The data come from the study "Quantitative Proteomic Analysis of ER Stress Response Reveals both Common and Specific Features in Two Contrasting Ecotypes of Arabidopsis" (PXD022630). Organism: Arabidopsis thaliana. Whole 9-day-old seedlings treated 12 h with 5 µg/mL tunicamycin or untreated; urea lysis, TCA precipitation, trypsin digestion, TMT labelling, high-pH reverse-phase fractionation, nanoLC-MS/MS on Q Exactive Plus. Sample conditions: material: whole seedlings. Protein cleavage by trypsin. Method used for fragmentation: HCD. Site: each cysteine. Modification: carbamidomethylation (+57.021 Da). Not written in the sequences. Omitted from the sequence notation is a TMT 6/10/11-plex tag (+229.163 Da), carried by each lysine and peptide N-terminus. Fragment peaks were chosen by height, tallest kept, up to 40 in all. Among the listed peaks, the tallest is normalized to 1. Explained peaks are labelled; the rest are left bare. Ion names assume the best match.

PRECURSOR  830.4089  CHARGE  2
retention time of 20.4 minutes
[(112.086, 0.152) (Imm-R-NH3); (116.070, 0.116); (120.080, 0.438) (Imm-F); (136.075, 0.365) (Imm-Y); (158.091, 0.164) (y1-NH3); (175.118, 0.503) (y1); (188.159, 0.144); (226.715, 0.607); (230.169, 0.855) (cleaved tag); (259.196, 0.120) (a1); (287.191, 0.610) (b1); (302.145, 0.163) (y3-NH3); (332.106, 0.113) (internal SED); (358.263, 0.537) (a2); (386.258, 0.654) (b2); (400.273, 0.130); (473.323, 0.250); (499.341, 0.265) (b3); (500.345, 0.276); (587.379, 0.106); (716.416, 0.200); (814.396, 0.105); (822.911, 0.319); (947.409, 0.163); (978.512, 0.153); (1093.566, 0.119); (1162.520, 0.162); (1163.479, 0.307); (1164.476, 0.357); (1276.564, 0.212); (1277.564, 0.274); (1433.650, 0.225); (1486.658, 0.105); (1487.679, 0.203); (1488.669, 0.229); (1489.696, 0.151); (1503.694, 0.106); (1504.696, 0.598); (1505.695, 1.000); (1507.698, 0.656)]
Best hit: GVISEDFNSYGSR
Est. probability: 90%
PTMs: only the fixed ones; Molecular formula: C69[13C]4H111N18[15N]O25; Calculated monoisotopic mass: 1658.8103 Da; Error: -4.2 ppm; Share of listed intensity explained: 40%; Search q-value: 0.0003; Measured neutral mass: 1658.803 Da